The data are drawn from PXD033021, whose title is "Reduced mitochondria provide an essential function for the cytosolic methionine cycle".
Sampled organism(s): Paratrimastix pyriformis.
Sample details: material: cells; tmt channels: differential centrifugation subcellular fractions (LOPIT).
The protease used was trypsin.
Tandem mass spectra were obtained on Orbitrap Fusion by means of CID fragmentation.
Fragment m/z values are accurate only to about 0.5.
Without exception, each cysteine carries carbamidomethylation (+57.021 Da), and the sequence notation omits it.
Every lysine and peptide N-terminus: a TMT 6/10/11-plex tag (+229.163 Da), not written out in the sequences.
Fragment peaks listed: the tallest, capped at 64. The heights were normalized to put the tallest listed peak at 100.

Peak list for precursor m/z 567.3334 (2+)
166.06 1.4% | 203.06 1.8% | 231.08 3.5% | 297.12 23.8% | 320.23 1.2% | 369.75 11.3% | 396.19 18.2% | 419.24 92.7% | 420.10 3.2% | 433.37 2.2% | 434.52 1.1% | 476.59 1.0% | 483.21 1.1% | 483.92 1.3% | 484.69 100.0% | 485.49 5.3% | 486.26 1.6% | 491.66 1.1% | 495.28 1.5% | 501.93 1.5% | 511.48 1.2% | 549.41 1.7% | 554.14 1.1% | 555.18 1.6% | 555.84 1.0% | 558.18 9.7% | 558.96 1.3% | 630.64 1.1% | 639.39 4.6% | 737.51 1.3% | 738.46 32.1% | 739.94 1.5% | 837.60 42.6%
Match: GAPLAVVMF - near certain
PTMs: only the fixed ones
Elemental formula: C51[13C]4H89N10[15N]O12S
Calculated monoisotopic mass: 1132.6517 Da
Precursor mass error: +0.4 ppm
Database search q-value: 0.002
From protein: 60S ribosomal protein L8-3 (PAPYR_2809, A0ABQ8UP62)
Protein's organism: Paratrimastix pyriformis
Neutral mass: 1132.652 Da
Cleavage: one end was not made by the enzyme
Residues the ladder does not order: G1-A5
Fragment matches:
166.06 1.4% = y1 | 203.06 1.8% = none | 231.08 3.5% = none | 297.12 23.8% = y2 | 320.23 1.2% = none | 369.75 11.3% = none | 396.19 18.2% = y3 | 419.24 92.7% = none | 420.10 3.2% = none | 433.37 2.2% = none | 434.52 1.1% = none | 476.59 1.0% = none | 483.21 1.1% = none | 483.92 1.3% = none | 484.69 100.0% = none | 485.49 5.3% = none | 486.26 1.6% = none | 491.66 1.1% = none | 495.28 1.5% = none | 501.93 1.5% = none | 511.48 1.2% = none | 549.41 1.7% = none | 554.14 1.1% = none | 555.18 1.6% = none | 555.84 1.0% = none | 558.18 9.7% = prec-H2O++ | 558.96 1.3% = none | 630.64 1.1% = none | 639.39 4.6% = b5 | 737.51 1.3% = none | 738.46 32.1% = b6 | 739.94 1.5% = none | 837.60 42.6% = b7